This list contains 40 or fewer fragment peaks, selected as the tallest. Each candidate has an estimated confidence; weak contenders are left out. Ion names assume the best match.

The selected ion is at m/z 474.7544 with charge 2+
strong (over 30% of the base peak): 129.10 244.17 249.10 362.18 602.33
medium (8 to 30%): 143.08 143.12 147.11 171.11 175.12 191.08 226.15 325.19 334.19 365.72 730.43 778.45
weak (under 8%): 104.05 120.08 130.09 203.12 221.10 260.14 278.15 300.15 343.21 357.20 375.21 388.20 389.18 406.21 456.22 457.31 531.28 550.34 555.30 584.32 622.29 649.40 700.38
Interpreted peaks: y1 +K 147.11, y2 +M 278.15, y3 +Q 406.21, y5 +PV 602.33, y6 +K 730.43, y6^2+ 365.72, y1-H2O 129.10, y1-NH3 130.09, y2-H2O 260.14, y3-H2O 388.20, y3-NH3 389.18, y6-NH3^2+ 357.20, a2 191.08, int PVQ 325.19, imm M 104.05
Peptide candidates:
- SMKPVQMK (confident)
PTMs: none | Formula: C40H73N11O11S2 | Precursor mass error: +1.1 ppm | Share of listed intensity explained: 39% | Cleavages seen: 5 of 7 | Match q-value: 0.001 | Protein match: Enterotoxin (Amuc_0216, B2UMB0) | Organism: Akkermansia muciniphila | Neutral mass: 947.494 Da | Stretches of unproven order: S1-M2, P4-V5

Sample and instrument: This sample is of Akkermansia muciniphila ATCC BAA-835 origin. Digested with trypsin. The spectra come from Orbitrap Exploris 480, and fragmentation was by HCD.